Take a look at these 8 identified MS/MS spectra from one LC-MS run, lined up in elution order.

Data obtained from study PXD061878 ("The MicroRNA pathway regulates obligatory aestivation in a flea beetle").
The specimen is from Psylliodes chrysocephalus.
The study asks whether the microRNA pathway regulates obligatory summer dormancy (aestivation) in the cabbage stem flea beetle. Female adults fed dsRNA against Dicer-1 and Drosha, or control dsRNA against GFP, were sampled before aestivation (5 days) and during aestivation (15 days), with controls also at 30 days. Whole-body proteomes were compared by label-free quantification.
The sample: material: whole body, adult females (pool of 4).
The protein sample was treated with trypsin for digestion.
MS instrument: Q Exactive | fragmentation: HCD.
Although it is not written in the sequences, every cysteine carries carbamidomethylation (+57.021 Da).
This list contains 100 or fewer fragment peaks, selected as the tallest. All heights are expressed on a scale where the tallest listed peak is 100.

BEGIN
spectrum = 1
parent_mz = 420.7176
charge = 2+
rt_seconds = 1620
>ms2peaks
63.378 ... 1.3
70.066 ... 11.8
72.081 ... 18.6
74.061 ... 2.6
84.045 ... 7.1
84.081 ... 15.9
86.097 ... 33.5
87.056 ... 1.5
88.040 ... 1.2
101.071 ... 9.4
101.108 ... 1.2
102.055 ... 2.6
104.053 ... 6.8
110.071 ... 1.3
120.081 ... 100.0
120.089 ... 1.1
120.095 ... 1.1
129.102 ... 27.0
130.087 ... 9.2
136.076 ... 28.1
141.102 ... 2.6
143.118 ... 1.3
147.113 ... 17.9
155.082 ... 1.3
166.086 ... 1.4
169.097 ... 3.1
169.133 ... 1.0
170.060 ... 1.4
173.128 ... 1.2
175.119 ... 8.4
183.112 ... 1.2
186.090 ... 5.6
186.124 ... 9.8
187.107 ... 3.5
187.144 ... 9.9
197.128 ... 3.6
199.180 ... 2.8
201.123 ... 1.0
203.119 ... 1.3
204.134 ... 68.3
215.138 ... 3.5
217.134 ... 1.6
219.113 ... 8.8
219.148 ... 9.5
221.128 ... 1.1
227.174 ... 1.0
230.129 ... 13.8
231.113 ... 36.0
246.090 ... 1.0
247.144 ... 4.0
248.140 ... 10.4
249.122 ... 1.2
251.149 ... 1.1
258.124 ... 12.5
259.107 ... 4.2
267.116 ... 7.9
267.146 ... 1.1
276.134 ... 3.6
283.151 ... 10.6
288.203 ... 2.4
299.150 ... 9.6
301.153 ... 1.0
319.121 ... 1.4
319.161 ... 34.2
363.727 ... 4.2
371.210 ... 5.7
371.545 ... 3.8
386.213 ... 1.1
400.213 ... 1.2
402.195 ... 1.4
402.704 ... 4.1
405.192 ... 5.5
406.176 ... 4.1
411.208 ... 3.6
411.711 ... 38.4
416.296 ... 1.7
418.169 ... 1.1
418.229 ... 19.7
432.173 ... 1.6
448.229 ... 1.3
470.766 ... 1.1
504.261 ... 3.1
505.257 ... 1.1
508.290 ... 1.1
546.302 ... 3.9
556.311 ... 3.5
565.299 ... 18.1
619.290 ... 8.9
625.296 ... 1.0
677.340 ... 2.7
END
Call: QFFVDGK
Certainty: very strong
Error: +3.4 ppm
Protein: Uncharacterized protein (PSYICH_LOCUS938, A0A9P0CA98)
Fragment ions: y1 (147.113); y2 (204.134); y3 (319.161); y4 (418.229); y5 (565.299); y5²⁺ (283.151); b2 (276.134); y1-H2O (129.102); y1-NH3 (130.087); y2-H2O (186.124); y2-NH3 (187.107); y3-H2O (301.153); y4-H2O (400.213); b2-H2O (258.124); b2-NH3 (259.107); b3-H2O (405.192); b3-NH3 (406.176); b4-H2O (504.261); b5-H2O (619.290); a1 (101.071); a2 (248.140); prec-H2O²⁺ (411.711); int FV-CO (219.148); int FV (247.144); imm(V) (72.081); imm(Q-NH3) (84.045); imm(K-NH3) (84.081); imm(D) (88.040); imm(K) (101.108); imm(F) (120.081)

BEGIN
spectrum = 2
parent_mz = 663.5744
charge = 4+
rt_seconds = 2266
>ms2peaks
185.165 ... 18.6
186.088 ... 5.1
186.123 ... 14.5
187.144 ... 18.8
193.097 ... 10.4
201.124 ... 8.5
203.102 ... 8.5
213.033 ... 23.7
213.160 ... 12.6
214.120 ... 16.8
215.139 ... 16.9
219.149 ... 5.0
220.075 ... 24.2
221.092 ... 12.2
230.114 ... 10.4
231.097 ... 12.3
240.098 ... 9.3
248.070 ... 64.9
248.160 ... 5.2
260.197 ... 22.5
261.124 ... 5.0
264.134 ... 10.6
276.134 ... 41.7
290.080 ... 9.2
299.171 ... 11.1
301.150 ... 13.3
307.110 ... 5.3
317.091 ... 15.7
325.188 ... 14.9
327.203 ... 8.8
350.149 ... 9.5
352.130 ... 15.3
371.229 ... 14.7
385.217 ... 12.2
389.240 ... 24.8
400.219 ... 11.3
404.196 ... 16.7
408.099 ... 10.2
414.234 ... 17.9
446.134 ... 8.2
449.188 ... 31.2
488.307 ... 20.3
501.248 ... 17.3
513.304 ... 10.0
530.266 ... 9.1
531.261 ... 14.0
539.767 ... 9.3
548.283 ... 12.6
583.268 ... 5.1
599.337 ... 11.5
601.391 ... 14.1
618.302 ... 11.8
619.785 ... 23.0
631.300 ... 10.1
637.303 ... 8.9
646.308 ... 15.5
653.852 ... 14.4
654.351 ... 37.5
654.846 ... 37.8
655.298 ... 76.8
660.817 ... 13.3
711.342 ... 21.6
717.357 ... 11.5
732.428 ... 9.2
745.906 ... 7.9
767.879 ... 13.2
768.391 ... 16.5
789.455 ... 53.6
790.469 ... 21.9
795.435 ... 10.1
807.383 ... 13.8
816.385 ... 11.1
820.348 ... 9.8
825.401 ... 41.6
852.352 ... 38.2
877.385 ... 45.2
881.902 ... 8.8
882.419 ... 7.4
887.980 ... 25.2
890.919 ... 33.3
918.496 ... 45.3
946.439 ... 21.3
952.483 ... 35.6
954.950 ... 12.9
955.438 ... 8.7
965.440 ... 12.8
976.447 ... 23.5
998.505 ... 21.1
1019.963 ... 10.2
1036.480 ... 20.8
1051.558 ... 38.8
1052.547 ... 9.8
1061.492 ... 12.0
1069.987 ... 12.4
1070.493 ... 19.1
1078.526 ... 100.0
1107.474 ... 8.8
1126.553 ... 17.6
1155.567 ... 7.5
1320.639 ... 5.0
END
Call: ITQAVTEQMDTLGHSTNIYYHTK
Certainty: very strong
Error: -0.5 ppm
Protein: Alanine--glyoxylate aminotransferase 2, mitochondrial (PSYICH_LOCUS6162, A0A9P0CSQ7)
Fragment ions: y2 (248.160); y3 (385.217); y4 (548.283); y5 (711.342); y9 (1126.553); y11 (1320.639); y11²⁺ (660.817); y12²⁺ (717.357); y13²⁺ (767.879); y14²⁺ (825.401); y15²⁺ (890.919); y16²⁺ (954.950); y18²⁺ (1069.987); b2 (215.139); b4 (414.234); b5 (513.304); y4-H2O (530.266); y4-NH3 (531.261); y14-H2O²⁺ (816.385); y15-H2O²⁺ (881.902); y15-NH3²⁺ (882.419); y16-NH3²⁺ (946.439); y18-NH3²⁺ (1061.492); b3-H2O (325.188); a2 (187.144); int QAV (299.171); int TQA (301.150); int TQAV (400.219); y18²⁺ isotope (1070.493)

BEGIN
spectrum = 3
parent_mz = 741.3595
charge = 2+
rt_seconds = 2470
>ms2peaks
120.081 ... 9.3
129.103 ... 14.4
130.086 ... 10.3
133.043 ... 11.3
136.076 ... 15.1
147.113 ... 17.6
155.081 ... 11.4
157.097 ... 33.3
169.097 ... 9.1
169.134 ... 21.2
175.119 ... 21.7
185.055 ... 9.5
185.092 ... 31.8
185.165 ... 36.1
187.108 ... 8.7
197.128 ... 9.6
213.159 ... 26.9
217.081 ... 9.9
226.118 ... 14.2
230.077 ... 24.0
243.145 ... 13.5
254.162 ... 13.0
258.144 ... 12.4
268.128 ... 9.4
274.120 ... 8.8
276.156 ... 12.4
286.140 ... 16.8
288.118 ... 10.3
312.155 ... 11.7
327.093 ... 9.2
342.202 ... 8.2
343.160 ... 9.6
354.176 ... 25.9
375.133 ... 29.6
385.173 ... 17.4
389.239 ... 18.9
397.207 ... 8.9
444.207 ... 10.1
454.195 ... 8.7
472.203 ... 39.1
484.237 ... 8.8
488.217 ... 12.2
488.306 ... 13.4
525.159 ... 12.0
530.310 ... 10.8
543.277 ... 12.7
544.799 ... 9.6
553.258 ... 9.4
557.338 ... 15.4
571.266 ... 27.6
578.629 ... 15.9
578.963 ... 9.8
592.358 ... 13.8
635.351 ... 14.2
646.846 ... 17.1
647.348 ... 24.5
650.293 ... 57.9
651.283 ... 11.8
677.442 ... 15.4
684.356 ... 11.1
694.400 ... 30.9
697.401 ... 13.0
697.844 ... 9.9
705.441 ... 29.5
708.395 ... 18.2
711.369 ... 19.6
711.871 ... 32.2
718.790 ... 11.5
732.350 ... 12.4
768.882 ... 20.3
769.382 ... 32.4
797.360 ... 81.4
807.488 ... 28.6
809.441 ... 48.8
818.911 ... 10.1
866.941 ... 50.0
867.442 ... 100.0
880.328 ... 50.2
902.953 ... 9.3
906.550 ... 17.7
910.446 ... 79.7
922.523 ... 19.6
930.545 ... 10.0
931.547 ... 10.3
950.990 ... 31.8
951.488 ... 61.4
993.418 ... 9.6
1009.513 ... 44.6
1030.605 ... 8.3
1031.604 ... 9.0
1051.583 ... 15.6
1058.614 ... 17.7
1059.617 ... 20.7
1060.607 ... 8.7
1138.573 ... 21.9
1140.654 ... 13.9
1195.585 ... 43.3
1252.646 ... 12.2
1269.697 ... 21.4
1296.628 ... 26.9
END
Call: DNGGSEITGYVIEK
Certainty: strong
Error: -0.1 ppm
Protein: non-specific serine/threonine protein kinase (PSYICH_LOCUS4557, A0A9P0CR31)
Fragment ions: y1 (147.113); y2 (276.156); y3 (389.239); y4 (488.306); y6 (708.395); y7 (809.441); y8 (922.523); y12 (1252.646); b2 (230.077); y1-H2O (129.103); y1-NH3 (130.086); y2-H2O (258.144); b4-NH3 (327.093); prec-H2O²⁺ (732.350); imm(Y) (136.076)

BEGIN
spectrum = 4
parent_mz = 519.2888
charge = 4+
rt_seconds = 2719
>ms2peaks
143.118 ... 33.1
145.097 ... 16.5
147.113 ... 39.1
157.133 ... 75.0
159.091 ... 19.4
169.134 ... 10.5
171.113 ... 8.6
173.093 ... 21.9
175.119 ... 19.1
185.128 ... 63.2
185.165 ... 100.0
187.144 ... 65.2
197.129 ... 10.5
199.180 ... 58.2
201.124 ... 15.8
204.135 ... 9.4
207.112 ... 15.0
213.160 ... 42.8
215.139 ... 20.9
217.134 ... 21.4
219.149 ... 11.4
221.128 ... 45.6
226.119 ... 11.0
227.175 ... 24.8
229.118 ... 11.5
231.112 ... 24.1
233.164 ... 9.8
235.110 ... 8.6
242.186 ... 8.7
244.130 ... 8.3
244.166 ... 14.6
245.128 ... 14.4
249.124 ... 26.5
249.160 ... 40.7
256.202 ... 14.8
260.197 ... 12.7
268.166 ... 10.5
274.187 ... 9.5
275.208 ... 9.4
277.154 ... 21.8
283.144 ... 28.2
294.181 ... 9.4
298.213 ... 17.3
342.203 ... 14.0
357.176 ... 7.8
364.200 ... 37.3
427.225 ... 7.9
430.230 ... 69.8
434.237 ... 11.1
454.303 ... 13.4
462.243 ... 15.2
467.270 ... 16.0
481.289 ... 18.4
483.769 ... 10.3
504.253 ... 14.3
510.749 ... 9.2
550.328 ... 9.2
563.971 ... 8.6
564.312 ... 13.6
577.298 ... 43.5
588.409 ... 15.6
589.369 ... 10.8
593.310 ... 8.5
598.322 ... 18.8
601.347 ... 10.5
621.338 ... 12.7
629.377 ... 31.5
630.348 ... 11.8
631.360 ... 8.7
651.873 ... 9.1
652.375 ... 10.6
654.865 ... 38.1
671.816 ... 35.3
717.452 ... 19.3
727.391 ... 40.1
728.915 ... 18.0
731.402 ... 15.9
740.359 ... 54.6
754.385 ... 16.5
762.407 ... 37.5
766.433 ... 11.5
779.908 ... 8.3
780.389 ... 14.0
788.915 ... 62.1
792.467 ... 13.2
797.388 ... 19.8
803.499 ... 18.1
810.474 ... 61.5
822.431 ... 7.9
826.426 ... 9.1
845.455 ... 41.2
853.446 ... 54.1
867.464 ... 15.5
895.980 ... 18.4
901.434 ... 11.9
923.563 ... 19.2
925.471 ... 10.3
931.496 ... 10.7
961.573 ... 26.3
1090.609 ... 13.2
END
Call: VLATIDNEKEPFESLLKK
Certainty: strong
Error: -4.7 ppm
Protein: Inter-alpha-trypsin inhibitor heavy chain H4-like (PSYICH_LOCUS14615, A0A9P0D959)
Fragment ions: y1 (147.113); y2 (275.208); y5 (588.409); y6 (717.452); y8 (961.573); y8²⁺ (481.289); y9 (1090.609); y12²⁺ (731.402); y13²⁺ (788.915); y14²⁺ (845.455); y14³⁺ (563.971); y15²⁺ (895.980); y16²⁺ (931.496); y16³⁺ (621.338); b2 (213.160); b7 (727.391); y10-NH3²⁺ (601.347); y13-H2O²⁺ (779.908); b9-H2O²⁺ (483.769); a2 (185.165); a3 (256.202)

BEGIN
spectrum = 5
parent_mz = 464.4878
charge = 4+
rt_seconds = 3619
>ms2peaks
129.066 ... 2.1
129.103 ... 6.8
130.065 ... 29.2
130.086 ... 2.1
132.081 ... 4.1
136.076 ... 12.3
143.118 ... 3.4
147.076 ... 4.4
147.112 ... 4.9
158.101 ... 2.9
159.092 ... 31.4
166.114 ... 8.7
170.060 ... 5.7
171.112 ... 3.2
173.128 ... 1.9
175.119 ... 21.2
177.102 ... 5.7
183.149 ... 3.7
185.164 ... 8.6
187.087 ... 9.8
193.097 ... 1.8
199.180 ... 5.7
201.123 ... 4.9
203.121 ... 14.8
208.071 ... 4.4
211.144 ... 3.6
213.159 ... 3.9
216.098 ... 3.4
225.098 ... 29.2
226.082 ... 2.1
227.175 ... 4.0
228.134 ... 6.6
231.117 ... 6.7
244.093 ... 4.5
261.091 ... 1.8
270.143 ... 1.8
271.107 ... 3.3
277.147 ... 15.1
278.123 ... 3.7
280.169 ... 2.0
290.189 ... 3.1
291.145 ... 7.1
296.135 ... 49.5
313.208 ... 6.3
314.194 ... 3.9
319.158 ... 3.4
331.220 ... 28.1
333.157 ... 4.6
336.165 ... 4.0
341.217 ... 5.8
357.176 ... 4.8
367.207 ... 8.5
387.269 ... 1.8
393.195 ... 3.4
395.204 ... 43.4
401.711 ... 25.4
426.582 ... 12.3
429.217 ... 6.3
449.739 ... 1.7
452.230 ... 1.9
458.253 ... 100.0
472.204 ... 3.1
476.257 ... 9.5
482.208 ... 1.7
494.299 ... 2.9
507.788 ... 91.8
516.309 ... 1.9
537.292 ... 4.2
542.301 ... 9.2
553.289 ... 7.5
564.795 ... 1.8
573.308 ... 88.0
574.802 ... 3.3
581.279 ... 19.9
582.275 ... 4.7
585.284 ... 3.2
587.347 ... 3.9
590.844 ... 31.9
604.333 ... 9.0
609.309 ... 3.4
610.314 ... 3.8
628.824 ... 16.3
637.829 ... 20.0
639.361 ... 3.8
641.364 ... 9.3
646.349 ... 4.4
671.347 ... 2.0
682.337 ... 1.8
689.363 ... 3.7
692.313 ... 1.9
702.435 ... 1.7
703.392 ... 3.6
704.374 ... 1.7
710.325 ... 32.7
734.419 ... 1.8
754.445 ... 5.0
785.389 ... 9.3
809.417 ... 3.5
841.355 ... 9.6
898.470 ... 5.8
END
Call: SHAVWEMVLNELDRR
Certainty: very strong
Error: +0.8 ppm
Protein: Chitin-binding type-2 domain-containing protein (PSYICH_LOCUS423, A0A9P0G6B8)
Fragment ions: y1 (175.119); y2 (331.220); y2²⁺ (166.114); y4²⁺ (280.169); y6²⁺ (401.711); y7²⁺ (458.253); y8²⁺ (507.788); y9²⁺ (573.308); y10²⁺ (637.829); b2 (225.098); b3 (296.135); b4 (395.204); b5 (581.279); b5²⁺ (291.145); b6 (710.325); y2-H2O (313.208); y2-NH3 (314.194); y3-NH3 (429.217); y4-NH3 (542.301); y5-NH3 (671.347); y6-NH3 (785.389); y6-NH3²⁺ (393.195); y7-NH3 (898.470); y7-NH3²⁺ (449.739); y9-NH3²⁺ (564.795); y10-H2O²⁺ (628.824); b3-H2O (278.123); b6-H2O (692.313); a4 (367.207); a5 (553.289); int AV-CO (143.118); int AV (171.112); int VL-CO (185.164); int MV-CO (203.121); int VL (213.159); int NE-CO (216.098); int NE-H2O (226.082); int LN (228.134); int MV (231.117); int NE (244.093); int EM (261.091); int LNE (357.176); int NELD (472.204); imm(W) (159.092)

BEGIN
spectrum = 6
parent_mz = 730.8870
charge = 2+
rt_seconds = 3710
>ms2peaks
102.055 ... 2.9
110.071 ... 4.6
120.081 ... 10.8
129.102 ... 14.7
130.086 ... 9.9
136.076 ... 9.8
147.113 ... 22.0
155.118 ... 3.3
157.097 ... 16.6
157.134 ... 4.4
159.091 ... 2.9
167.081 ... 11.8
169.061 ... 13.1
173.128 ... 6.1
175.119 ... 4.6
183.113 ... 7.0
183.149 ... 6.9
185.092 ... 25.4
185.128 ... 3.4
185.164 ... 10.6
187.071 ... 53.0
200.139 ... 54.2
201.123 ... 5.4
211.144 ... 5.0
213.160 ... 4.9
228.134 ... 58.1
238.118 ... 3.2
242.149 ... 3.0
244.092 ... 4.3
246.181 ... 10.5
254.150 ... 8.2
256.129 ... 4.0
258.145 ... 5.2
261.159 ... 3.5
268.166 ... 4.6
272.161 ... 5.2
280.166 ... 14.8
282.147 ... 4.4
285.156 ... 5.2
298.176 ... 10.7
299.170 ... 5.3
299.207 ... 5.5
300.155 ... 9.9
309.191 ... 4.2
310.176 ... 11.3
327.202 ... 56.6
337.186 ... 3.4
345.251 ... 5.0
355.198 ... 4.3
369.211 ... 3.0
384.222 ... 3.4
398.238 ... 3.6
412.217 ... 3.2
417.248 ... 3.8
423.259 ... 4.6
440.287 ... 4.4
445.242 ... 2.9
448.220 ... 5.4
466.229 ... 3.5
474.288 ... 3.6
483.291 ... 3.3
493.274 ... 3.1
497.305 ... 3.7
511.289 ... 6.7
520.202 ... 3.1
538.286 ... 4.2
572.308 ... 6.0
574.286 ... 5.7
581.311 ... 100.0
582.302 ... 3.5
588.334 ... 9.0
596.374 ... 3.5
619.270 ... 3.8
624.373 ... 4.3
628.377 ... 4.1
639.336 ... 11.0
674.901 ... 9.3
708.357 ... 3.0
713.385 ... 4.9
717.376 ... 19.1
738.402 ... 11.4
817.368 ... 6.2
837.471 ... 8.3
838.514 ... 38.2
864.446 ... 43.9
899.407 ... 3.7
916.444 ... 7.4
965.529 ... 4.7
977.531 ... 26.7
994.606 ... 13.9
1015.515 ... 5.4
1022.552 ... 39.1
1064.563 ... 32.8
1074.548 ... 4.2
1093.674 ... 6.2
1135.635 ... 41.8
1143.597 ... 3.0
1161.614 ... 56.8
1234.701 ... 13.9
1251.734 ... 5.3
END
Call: EGLPSLFENEVVK
Certainty: very strong
Error: +2.5 ppm
Protein: NADP-dependent oxidoreductase domain-containing protein (PSYICH_LOCUS6435, A0A9P0CMC3)
Fragment ions: y1 (147.113); y2 (246.181); y3 (345.251); y4 (474.288); y5 (588.334); y6 (717.376); y7 (864.446); y8 (977.531); y9 (1064.563); y10 (1161.614); y10²⁺ (581.311); b2 (187.071); b3 (300.155); y1-H2O (129.102); y1-NH3 (130.086); y10-H2O (1143.597); y10-H2O²⁺ (572.308); b2-H2O (169.061); b3-H2O (282.147); b5-H2O (466.229); a1 (102.055); a3 (272.161); int GLP (268.166); int LPS-H2O (280.166); int LPS (298.176); int GLPS (355.198); int PSLF (445.242); int FENE (520.202); int PSLFE (574.286); imm(F) (120.081)
Probable second peptide in the scan: NLVIGQVVTDIYK [z=2] - b2 (228.134); y2 (310.176); b3 (327.202); y3 (423.259); b4 (440.287); b5 (497.305); y4 (538.286); y5 (639.336); y6 (738.402); y7 (837.471); y8 (965.529); y9 (1022.552); y10 (1135.635); y11 (1234.701)

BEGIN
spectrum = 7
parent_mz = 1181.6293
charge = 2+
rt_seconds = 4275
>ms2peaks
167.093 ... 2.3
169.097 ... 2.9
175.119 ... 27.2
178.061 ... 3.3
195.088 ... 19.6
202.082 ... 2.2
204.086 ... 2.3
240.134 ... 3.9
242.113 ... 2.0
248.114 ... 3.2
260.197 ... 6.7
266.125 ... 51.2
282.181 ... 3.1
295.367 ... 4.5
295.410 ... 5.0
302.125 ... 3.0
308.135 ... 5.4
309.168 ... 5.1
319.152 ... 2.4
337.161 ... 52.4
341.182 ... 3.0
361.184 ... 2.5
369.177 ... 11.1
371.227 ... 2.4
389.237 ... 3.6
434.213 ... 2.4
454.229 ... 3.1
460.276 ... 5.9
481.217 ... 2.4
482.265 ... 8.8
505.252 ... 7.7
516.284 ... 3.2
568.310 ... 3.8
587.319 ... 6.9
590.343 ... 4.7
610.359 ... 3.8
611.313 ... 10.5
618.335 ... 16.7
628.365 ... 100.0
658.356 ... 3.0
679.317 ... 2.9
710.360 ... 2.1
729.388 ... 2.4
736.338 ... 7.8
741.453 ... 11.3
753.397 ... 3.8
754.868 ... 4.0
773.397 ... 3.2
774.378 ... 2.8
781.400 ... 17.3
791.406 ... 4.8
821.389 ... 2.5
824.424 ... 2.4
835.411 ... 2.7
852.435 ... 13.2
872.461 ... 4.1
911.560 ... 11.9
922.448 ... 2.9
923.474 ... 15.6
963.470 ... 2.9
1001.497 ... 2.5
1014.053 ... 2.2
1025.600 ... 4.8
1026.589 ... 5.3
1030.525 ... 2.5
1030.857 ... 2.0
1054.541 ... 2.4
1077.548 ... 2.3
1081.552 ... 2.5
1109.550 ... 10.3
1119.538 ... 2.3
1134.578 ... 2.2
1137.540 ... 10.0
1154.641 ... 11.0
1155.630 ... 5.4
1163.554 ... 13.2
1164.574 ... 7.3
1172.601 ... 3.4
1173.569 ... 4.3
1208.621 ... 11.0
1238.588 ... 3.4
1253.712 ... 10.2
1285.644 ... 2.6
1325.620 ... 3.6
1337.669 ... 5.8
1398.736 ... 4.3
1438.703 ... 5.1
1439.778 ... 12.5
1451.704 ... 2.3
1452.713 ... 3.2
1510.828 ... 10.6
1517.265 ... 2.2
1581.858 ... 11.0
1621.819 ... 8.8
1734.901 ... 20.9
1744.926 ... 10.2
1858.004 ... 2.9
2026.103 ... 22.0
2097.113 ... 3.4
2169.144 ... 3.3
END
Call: GHAAPALYAAWVENGLIPAAELK
Certainty: very strong
Error: -1.7 ppm
Protein: transketolase (PSYICH_LOCUS14143, A0A9P0DD90)
Fragment ions: y2 (260.197); y3 (389.237); y4 (460.276); y6 (628.365); y7 (741.453); y9 (911.560); y10 (1025.600); y11 (1154.641); y12 (1253.712); y13 (1439.778); y14 (1510.828); y15 (1581.858); y16 (1744.926); y17 (1858.004); y19 (2026.103); b2 (195.088); b3 (266.125); b4 (337.161); b5 (434.213); b6 (505.252); b7 (618.335); b8 (781.400); b9 (852.435); b10 (923.474); b11 (1109.550); b12 (1208.621); b13 (1337.669); b14 (1451.704); b15²⁺ (754.868); b16 (1621.819); b17 (1734.901); y3-H2O (371.227); y6-H2O (610.359); b3-H2O (248.114); b4-H2O (319.152); a2 (167.093); a4 (309.168); a7 (590.343); a11 (1081.552); int AP (169.097); int AAP (240.134); int PAL (282.181); int PAAE (369.177); int PALYA (516.284); int PALYAA (587.319); b14 isotope (1452.713)

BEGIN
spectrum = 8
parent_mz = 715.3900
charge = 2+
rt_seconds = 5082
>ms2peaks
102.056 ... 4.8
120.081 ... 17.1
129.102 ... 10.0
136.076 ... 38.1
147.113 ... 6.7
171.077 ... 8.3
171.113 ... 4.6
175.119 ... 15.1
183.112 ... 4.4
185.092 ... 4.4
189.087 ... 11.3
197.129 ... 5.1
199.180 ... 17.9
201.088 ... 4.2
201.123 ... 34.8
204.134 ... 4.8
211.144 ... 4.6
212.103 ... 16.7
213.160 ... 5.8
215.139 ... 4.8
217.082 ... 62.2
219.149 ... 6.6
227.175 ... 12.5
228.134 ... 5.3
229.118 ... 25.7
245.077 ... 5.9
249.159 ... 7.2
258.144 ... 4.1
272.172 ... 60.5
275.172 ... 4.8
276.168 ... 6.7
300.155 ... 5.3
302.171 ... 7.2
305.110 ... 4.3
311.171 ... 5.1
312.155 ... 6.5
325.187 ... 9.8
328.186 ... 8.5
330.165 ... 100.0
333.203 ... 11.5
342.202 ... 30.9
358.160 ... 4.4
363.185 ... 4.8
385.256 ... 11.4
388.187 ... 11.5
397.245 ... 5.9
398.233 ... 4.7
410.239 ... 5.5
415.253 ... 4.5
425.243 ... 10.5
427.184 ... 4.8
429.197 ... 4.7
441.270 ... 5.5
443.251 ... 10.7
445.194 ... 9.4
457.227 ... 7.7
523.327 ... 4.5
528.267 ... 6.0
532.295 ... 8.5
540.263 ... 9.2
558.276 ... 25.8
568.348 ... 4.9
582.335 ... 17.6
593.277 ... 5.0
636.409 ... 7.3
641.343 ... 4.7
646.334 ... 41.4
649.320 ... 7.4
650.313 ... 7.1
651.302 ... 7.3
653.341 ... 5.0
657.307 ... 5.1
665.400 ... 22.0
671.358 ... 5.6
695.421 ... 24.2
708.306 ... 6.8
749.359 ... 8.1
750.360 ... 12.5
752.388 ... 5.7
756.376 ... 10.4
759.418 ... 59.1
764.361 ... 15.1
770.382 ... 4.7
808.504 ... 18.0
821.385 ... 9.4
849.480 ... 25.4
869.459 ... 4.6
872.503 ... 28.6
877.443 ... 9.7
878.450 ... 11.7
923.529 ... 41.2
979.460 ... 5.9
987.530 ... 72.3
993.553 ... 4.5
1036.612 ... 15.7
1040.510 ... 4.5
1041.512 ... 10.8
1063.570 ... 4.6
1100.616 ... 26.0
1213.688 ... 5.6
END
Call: TDLLDILNM[+15.9949]IPR
Certainty: very strong
Error: +0.6 ppm
Protein: Uncharacterized protein (PSYICH_LOCUS13462, A0A9P0GL72)
Fragment ions: y1 (175.119); y2 (272.172); y3 (385.256); y4 (532.295); y5 (646.334); y6 (759.418); y7 (872.503); y8 (987.530); y9 (1100.616); y10 (1213.688); b2 (217.082); b3 (330.165); b4 (443.251); b5 (558.276); b6 (671.358); y5-CH4SO (582.335); y6-CH4SO (695.421); y7-CH4SO (808.504); y8-CH4SO (923.529); y9-CH4SO (1036.612); b3-H2O (312.155); b4-H2O (425.243); b5-H2O (540.263); a2 (189.087); a3 (302.171); a4 (415.253); int LL-CO (199.180); int DL-CO (201.123); int IP (211.144); int LL (227.175); int LN (228.134); int DL (229.118); int DLL (342.202); int DLLD (457.227)